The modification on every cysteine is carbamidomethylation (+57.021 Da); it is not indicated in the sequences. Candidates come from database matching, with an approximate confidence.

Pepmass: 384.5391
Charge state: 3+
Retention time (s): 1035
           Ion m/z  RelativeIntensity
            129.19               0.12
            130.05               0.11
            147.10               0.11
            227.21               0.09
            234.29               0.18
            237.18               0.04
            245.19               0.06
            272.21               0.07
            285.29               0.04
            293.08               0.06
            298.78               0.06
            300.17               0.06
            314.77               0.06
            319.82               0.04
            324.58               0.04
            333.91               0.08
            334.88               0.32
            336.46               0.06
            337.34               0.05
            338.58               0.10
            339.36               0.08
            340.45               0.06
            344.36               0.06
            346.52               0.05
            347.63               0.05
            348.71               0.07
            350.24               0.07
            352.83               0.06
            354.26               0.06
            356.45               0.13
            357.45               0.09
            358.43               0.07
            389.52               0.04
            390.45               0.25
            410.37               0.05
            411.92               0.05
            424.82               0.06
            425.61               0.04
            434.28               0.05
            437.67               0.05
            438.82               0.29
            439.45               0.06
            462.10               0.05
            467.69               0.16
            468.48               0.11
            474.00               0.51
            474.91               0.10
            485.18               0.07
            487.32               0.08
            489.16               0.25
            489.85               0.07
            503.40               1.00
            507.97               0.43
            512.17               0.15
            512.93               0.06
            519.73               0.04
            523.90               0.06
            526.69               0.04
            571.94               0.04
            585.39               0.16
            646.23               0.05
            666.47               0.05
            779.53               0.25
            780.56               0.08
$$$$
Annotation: {"y1": 147.10, "y5++": 272.21, "y7++": 356.45, "y8++": 434.28, "y9++": 507.97, "b6": 666.47, "b6++": 333.91, "b7": 779.53, "b7++": 390.45, "b8++": 438.82, "b9++": 503.40, "y1-H2O": 129.19, "b7 isotope": 780.56}
Ranked matches:
#1 HFRPAGLPEK [0.99]
Error: -25.4 ppm; Matched intensity: 40%; Bond coverage: 8 of 9; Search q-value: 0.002; Precursor neutral mass: 1150.595 Da; Peptide ends: one end was not made by the enzyme

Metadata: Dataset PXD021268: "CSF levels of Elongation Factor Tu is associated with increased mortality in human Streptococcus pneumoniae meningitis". The sample was prepared from Homo sapiens. The sample: material: cerebrospinal fluid; clinical group: pneumococcal meningitis; time: hospital admission, before antibiotics. Enzyme used for proteolysis: trypsin. Spectra were acquired by CID fragmentation; the instrument was LTQ Orbitrap. Fragment masses are of low resolution, good to about 0.5 m/z.